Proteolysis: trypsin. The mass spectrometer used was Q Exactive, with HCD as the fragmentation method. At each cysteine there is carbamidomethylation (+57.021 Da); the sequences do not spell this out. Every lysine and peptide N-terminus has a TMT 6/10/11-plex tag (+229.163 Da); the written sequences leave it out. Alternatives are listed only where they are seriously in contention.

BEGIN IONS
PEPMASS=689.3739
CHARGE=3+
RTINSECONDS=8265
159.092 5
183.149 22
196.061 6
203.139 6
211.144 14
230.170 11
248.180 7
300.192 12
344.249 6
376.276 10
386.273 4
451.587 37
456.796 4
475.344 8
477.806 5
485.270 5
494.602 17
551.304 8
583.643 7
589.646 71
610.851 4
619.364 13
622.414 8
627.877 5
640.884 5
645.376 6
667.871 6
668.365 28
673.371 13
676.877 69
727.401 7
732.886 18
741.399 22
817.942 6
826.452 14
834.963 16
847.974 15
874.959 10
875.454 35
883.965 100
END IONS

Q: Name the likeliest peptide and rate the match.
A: RELLGRGPEDEIGDPLA
Conf.: 99%
Other possibilities: none close

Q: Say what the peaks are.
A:
internal PL-CO 183.149
y_2 203.139
internal PL 211.144
tag ion 230.170
y_3 300.192
b_1 386.273
b_6++ 477.806
b_9-NH3++ 610.851
b_9++ 619.364
b_10-H2O++ 667.871
b_10-NH3++ 668.365
b_10++ 676.877
b_11-NH3++ 732.886
b_11++ 741.399
b_13-NH3++ 817.942
b_13++ 826.452
b_14-H2O++ 874.959
b_14-NH3++ 875.454
b_14++ 883.965